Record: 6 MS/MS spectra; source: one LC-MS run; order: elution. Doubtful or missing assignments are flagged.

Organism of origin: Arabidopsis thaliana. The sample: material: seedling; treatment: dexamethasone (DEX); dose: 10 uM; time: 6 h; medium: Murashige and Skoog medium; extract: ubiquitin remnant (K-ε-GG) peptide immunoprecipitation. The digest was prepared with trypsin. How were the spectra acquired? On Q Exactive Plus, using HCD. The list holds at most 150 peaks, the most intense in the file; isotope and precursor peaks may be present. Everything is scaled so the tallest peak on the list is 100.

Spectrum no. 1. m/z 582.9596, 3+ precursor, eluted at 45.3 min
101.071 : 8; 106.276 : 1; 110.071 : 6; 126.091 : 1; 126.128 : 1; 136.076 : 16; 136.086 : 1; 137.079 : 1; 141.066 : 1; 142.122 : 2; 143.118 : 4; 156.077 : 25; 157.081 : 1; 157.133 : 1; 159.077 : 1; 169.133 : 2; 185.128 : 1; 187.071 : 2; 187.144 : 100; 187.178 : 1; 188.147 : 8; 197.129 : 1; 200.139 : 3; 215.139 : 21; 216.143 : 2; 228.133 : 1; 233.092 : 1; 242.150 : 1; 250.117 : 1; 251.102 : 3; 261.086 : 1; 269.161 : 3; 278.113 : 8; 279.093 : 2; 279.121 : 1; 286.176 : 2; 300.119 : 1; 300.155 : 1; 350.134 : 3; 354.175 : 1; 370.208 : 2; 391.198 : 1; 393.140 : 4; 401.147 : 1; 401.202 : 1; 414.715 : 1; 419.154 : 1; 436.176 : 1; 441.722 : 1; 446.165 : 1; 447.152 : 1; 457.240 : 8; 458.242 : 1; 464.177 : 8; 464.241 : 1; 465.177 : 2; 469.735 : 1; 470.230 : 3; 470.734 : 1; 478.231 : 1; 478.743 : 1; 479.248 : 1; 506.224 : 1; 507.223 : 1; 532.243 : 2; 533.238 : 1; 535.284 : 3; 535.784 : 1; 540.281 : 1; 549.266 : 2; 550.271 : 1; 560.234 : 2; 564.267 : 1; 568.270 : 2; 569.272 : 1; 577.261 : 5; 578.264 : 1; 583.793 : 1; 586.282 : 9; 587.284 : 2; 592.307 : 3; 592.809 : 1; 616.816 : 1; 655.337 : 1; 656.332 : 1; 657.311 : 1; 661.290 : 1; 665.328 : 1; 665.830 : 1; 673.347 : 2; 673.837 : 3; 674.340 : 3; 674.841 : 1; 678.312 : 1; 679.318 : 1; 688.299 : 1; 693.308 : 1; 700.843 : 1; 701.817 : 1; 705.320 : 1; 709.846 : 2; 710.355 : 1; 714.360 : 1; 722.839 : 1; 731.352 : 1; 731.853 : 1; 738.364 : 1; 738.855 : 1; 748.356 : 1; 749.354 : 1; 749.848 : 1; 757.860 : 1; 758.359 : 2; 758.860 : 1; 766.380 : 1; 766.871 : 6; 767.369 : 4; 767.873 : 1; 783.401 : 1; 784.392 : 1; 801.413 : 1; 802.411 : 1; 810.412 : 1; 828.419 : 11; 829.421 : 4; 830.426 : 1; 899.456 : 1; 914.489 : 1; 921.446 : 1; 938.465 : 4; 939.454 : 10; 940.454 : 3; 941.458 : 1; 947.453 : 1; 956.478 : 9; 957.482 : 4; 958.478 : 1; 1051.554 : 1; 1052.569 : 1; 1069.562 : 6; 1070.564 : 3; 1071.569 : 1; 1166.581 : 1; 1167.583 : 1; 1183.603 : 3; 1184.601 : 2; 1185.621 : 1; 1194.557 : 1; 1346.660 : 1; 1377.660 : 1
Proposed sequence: TLADYNIQK[+114.0429]ESTLH, confident, 99%
Calculated monoisotopic mass: 1745.8584 Da
Specificity: one end was not made by the enzyme
Stretches of unproven order: T1-L2
Peak labels:
imm. Q 101.071
imm. H 110.071
imm. Y 136.076
imm. Y M+1 137.079
y1 156.077
y1 M+1 157.081
int. LA-CO 157.133
int. AD-CO 159.077
int. LA 185.128
int. AD 187.071
a2 187.144
a2 M+1 188.147
b2-H2O 197.129
int. NI-CO 200.139
b2 215.139
b2 M+1 216.143
int. NI 228.133
int. IQ 242.150
int. YN-CO 250.117
y2 269.161
int. YN 278.113
b3 286.176
int. LAD 300.155
int. ADY 350.134
y3 370.208
int. YNI 391.198
int. DYN 393.140
b4 401.202
y6^2+ 414.715
y4 457.240
y4 M+1 458.242
int. ADYN 464.177
int. ADYN M+1 465.177
y7-H2O^2+ 469.735
y7-NH3^2+ 470.230
y7-NH3^2+ M+1 470.734
y7^2+ 478.743
y7^2+ M+1 479.248
int. DYNI 506.224
int. DYNI M+1 507.223
y8^2+ 535.284
y8^2+ M+1 535.784
b5 564.267
y5-H2O 568.270
y5-H2O M+1 569.272
y5 586.282
y5 M+1 587.284
y9^2+ 592.307
y9^2+ M+1 592.809
y10-NH3^2+ 665.328
y10-NH3^2+ M+1 665.830
y10^2+ 673.837
y10^2+ M+1 674.340
y10^2+ M+2 674.841
b6 678.312
b6 M+1 679.318
y11-NH3^2+ 722.839
y11^2+ 731.352
y11^2+ M+1 731.853
y12-H2O^2+ 757.860
y12-NH3^2+ 758.359
y12-NH3^2+ M+1 758.860
y12^2+ 766.871
y12^2+ M+1 767.369
y12^2+ M+2 767.873
y6-H2O 810.412
y6 828.419
y6 M+1 829.421
y6 M+2 830.426
y7-H2O 938.465
y7-NH3 939.454
y7-NH3 M+1 940.454
y7-NH3 M+2 941.458
y7 956.478
y7 M+1 957.482
y7 M+2 958.478
y8-H2O 1051.554
y8 1069.562
y8 M+1 1070.564
y8 M+2 1071.569
y9-NH3 1166.581
y9-NH3 M+1 1167.583
y9 1183.603
y9 M+1 1184.601
y10 1346.660
b11 1377.660

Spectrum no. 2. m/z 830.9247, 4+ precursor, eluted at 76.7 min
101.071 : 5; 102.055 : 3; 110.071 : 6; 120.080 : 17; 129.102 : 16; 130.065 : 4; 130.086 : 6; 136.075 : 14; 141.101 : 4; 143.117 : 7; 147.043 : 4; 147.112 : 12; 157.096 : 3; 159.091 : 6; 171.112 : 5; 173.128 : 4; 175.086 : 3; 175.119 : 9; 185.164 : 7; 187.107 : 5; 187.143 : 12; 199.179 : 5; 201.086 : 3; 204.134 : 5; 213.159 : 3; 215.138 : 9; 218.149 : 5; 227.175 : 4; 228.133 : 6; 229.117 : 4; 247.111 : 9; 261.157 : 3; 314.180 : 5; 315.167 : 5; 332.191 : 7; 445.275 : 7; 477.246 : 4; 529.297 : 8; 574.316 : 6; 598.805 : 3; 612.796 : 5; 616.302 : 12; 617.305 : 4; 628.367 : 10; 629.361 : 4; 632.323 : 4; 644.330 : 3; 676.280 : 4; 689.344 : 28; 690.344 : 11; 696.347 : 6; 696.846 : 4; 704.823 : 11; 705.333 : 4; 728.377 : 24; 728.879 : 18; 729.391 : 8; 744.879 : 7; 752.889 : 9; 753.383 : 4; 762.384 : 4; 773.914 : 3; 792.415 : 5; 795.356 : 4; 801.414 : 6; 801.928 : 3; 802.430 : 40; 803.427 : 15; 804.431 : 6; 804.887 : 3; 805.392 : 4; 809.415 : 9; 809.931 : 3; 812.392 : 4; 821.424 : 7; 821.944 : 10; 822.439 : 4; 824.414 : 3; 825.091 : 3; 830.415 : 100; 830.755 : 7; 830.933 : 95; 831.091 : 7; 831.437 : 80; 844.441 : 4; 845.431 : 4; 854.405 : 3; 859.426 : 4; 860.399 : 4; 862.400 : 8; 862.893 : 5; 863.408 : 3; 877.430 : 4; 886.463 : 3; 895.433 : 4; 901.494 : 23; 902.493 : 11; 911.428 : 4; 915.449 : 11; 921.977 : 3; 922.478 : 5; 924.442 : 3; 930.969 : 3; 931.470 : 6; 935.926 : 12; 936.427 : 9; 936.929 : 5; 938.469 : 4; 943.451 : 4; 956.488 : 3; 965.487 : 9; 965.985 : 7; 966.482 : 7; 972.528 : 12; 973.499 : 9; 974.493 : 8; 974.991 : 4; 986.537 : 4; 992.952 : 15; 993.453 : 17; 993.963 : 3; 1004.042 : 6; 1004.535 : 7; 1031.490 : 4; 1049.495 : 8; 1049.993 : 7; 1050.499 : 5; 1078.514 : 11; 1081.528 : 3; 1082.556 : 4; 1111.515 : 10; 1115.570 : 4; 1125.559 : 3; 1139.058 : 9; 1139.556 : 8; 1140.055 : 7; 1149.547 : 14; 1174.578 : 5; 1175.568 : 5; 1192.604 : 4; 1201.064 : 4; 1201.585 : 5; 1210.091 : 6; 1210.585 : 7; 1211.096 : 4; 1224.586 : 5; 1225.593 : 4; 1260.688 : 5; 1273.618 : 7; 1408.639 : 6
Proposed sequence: KDATIVTDEK[+114.0429]ATTLSTASVDDAAVIDELNAK picked at isotope +1, confident, 99%
Calculated monoisotopic mass: 3318.6678 Da
Stretches of unproven order: K1-A3, T4-I5, T7-D8, K10-T13, S15-A17, S18-V19
Peak labels:
imm. E 102.055
y1-H2O 129.102
y1-NH3 130.086
y1 147.112
y2 218.149
y3-H2O 314.180
b3 315.167
y3 332.191
y4 445.275
b5 529.297
y5 574.316
b6 628.367
y6 689.344
y6 M+1 690.344
b13^2+ 744.879
b14-H2O^2+ 792.415
b14^2+ 801.414
y7 802.430
y7 M+1 803.427
y7 M+2 804.431
b8 844.441
b16-H2O^2+ 886.463
y8 901.494
y8 M+1 902.493
b17-H2O^2+ 921.977
b17-NH3^2+ 922.478
b17^2+ 930.969
b17^2+ M+1 931.470
b18-H2O^2+ 965.487
b18-H2O^2+ M+1 965.985
b18-H2O^2+ M+2 966.482
y9 972.528
b9 973.499
b20^2+ 1081.528
b21^2+ 1139.058
b21^2+ M+1 1139.556
b21^2+ M+2 1140.055
b22^2+ 1174.578
b23-NH3^2+ 1201.585
b23^2+ 1210.091
b23^2+ M+1 1210.585
b23^2+ M+2 1211.096
y12 1273.618

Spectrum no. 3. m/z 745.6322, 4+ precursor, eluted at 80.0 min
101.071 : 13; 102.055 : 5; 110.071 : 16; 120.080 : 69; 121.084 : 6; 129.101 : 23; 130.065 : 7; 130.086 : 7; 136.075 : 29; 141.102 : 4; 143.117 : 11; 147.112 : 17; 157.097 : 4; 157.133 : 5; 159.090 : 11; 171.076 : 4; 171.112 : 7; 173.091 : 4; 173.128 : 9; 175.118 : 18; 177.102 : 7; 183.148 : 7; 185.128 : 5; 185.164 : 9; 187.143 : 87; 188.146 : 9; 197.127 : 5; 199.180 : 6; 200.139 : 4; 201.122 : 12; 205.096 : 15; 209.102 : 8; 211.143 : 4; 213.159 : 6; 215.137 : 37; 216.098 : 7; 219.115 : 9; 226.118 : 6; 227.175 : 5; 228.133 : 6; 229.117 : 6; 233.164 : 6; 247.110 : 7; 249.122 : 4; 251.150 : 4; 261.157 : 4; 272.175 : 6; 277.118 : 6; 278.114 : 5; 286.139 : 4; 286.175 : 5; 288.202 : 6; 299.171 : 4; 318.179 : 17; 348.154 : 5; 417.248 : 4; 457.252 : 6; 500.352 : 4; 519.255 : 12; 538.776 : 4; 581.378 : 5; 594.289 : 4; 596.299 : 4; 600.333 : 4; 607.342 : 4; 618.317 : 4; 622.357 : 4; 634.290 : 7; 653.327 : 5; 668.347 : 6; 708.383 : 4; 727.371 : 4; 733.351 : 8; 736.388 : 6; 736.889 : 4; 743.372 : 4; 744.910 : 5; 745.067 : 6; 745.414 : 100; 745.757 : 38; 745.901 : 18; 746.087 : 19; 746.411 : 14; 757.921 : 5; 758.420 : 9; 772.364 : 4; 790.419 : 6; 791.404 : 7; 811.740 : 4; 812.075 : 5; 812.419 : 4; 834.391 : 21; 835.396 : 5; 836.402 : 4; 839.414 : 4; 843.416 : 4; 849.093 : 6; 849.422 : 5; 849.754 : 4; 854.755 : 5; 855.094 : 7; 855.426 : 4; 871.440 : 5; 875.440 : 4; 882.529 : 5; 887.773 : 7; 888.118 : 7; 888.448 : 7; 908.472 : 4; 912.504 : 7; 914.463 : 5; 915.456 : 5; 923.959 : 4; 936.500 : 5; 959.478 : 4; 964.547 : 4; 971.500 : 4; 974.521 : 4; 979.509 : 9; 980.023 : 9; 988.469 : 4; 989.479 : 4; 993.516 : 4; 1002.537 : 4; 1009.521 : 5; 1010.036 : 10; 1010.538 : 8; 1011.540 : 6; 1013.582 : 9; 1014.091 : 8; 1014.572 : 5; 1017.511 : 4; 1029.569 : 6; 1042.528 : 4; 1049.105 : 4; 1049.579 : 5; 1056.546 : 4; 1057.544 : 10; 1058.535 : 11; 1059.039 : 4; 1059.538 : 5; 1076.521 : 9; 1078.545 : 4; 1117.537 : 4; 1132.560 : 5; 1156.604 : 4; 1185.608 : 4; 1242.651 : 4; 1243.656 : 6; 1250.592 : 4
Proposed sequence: FGIVEGLM[+15.9949]TTVHSITATQK[+114.0429]TVDGPSMK picked at isotope +1, probable, 90%
Calculated monoisotopic mass: 2977.4889 Da
Stretches of unproven order: F1-G2, G6-M8, T9-H12, S13-A16, T17-Q18, G23-M26
Peak labels:
imm. Q 101.071
imm. E 102.055
imm. H 110.071
imm. F 120.080
imm. F M+1 121.084
y1-H2O 129.101
y1-NH3 130.086
y1 147.112
a2 177.102
b2 205.096
int. VEG 286.139
int. ITA 286.175
b3 318.179
y3-NH3 348.154
b4 417.248
y5 519.255
y9^2+ 538.776
y10-NH3^2+ 594.289
y6 634.290
y11^2+ 653.327
y7 733.351
y22^3+ 811.740
y22^3+ M+1 812.075
y8 834.391
y8 M+1 835.396
y8 M+2 836.402
y15^2+ 839.414
y23^3+ 854.755
y23^3+ M+1 855.094
y23^3+ M+2 855.426
y24^3+ 887.773
y19^2+ 1058.535
y19^2+ M+1 1059.039
y19^2+ M+2 1059.538
y9 1076.521

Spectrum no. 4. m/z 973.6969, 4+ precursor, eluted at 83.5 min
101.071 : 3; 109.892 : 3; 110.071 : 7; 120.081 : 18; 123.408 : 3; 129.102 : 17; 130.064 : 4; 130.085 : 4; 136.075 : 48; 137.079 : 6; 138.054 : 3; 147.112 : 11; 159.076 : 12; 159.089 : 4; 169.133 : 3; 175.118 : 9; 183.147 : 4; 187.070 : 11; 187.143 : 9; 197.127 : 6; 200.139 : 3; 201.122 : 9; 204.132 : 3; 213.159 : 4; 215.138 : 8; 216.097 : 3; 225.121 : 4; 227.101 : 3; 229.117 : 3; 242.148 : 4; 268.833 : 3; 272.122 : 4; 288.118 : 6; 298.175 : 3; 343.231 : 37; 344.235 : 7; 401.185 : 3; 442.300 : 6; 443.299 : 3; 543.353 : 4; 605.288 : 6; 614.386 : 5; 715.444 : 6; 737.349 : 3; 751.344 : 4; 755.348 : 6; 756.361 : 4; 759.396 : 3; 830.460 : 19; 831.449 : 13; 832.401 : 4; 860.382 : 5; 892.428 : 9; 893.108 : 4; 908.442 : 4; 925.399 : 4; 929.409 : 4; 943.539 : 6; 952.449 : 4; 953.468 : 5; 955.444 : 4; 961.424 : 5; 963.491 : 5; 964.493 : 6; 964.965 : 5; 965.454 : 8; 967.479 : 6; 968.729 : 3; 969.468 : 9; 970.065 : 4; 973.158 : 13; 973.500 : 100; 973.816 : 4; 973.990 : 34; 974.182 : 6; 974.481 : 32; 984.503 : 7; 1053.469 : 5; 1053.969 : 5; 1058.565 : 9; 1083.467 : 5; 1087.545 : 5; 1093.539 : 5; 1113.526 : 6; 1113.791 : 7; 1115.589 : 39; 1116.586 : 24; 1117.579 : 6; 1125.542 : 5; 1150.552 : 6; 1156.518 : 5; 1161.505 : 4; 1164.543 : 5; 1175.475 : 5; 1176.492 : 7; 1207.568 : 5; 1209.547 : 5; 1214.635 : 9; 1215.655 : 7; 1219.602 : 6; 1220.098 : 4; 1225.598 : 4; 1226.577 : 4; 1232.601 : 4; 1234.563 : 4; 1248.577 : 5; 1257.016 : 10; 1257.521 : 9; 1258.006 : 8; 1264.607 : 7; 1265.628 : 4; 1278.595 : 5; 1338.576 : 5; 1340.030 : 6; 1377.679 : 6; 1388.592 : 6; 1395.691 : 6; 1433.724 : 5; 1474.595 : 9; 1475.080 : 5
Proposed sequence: DATDDFEDVGHSSTAK[+114.0429]AMLDEYYVGDIDTATVPVK picked at isotope +2, probable, 90%
Calculated monoisotopic mass: 3888.7524 Da
Species: Arabidopsis thaliana
Stretches of unproven order: D1-A2, D4-L19, D20-E21, Y23-V24, D28-T29, P33-V34
Peak labels:
imm. H 110.071
imm. F 120.081
y1-H2O 129.102
y1-NH3 130.085
imm. Y 136.075
imm. Y M+1 137.079
y1 147.112
a2 159.076
b2 187.070
int. DVG 272.122
b3 288.118
int. TVP 298.175
y3 343.231
y3 M+1 344.235
y4 442.300
y4 M+1 443.299
y5 543.353
y6 614.386
y8 830.460
y9 943.539
b19^2+ 1053.469
b19^2+ M+1 1053.969
y10 1058.565
y11 1115.589
y11 M+1 1116.586
y11 M+2 1117.579
b21^2+ 1175.475
b22^2+ 1257.016
b22^2+ M+1 1257.521

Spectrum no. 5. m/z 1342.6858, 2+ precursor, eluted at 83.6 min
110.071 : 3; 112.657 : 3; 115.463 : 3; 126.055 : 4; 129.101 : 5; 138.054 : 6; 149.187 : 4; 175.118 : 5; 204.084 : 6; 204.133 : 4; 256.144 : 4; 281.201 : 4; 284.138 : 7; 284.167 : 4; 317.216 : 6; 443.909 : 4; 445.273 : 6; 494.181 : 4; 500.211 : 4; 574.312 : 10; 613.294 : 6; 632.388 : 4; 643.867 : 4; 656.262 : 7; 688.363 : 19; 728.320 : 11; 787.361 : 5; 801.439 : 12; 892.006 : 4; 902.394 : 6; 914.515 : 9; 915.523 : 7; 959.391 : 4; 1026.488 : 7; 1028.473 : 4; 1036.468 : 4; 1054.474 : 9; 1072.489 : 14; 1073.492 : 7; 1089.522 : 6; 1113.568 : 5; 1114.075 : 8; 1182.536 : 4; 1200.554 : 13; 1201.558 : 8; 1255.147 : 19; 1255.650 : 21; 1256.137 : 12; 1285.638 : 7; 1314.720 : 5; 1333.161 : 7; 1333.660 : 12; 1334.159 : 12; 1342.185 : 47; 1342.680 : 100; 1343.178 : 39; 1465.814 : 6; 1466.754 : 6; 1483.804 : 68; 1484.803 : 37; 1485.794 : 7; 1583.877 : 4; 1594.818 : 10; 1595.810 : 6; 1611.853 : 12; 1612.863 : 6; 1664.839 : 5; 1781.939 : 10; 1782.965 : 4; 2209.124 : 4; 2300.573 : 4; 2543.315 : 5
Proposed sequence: SSPWSELDGLQPETK[+114.0429]IINEQLGK picked at isotope +1, confident, 99%
Calculated monoisotopic mass: 2682.3501 Da
Stretches of unproven order: P3-W4, S5-L7, P12-K15, G22-K23
Peak labels:
y1-H2O 129.101
y2 204.133
int. PW-CO 256.144
int. PW 284.138
y3 317.216
y4 445.273
int. PWSE 500.211
y5 574.312
int. PWSEL 613.294
b6-H2O 656.262
y6 688.363
int. PWSELD 728.320
b7 787.361
y7 801.439
b8 902.394
y8 914.515
y8 M+1 915.523
b9 959.391
b10-H2O 1054.474
b10 1072.489
b10 M+1 1073.492
y19^2+ 1113.568
y19^2+ M+1 1114.075
b11-H2O 1182.536
b11 1200.554
b11 M+1 1201.558
y21^2+ 1255.147
y21^2+ M+1 1255.650
p-H2O^2+ 1333.161
p-H2O^2+ M+1 1333.660
p-H2O^2+ M+2 1334.159
y12-H2O 1465.814
y12-NH3 1466.754
y12 1483.804
y12 M+1 1484.803
y12 M+2 1485.794
y13-NH3 1594.818
y13-NH3 M+1 1595.810
y13 1611.853
y13 M+1 1612.863
y15 1781.939
y19-NH3 2209.124

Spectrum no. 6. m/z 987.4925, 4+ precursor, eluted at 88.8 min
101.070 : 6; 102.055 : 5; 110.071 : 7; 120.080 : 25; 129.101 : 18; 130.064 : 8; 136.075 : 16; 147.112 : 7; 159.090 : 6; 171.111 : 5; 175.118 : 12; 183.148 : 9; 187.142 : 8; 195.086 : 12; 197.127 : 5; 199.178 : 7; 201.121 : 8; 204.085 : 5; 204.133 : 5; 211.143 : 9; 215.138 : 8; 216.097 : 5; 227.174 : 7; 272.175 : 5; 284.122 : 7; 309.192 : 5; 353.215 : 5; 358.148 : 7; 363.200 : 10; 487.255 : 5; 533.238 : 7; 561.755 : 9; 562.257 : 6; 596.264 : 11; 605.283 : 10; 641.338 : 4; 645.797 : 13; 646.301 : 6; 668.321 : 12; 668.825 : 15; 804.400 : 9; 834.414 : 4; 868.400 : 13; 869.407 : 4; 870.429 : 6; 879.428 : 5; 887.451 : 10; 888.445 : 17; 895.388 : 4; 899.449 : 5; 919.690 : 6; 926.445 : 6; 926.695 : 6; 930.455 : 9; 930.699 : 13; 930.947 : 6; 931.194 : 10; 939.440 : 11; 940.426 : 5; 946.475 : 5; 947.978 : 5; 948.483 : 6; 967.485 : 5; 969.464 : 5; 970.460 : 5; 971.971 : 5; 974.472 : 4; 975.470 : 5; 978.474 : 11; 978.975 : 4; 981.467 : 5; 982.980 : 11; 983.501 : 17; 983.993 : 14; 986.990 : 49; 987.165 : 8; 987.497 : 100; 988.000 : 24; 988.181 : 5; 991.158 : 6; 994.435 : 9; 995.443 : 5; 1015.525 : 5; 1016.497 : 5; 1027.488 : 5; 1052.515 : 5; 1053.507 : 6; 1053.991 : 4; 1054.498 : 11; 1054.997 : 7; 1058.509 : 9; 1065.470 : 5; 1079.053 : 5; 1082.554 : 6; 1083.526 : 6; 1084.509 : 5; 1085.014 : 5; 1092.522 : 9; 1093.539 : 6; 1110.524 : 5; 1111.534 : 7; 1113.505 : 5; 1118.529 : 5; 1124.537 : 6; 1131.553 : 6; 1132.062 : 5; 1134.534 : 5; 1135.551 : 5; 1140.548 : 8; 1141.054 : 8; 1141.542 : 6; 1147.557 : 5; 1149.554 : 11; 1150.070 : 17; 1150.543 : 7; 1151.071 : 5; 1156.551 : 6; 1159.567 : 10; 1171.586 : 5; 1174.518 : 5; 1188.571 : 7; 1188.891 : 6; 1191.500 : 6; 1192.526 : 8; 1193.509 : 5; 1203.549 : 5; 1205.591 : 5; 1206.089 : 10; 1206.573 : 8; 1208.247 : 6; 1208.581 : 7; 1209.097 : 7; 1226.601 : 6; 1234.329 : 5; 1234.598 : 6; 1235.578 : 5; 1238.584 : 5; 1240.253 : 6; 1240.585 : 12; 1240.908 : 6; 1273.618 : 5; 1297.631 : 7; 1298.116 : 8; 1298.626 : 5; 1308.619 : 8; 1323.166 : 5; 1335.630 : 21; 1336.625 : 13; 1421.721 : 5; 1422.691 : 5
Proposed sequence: QPIGTSAQSDK[+114.0429]DYKEPPPAPLFEPGELASWSFWR picked at isotope +1, possible, 50%; alternatively QPIGTSAQSDKDYK[+114.0429]EPPPAPLFEPGELASWSFWR picked at isotope +1, possible, 40%; alternatively anything else, unlikely, 10%
Positional isomers that this scan does not fully resolve.
Peak labels (first sequence):
a1 101.070
imm. E 102.055
imm. F 120.080
imm. Y 136.075
imm. W 159.090
y1 175.118
int. EPG 284.122
int. PPPA 363.200
b11-H2O^2+ 605.283
y11^2+ 668.321
y11^2+ M+1 668.825
y6 868.400
y6 M+1 869.407
b9 870.429
y32^4+ 930.947
y32^4+ M+1 931.194
y7 939.440
p-NH3^4+ 982.980
b18^2+ 1027.488
y8 1052.515
b19-H2O^2+ 1053.991
b19-NH3^2+ 1054.498
b19-NH3^2+ M+1 1054.997
y19-H2O^2+ 1083.526
b20^2+ 1111.534
y29^3+ 1150.543
b21-NH3^2+ 1159.567
y10 1238.584
b23-NH3^2+ 1297.631
y11 1335.630
y11 M+1 1336.625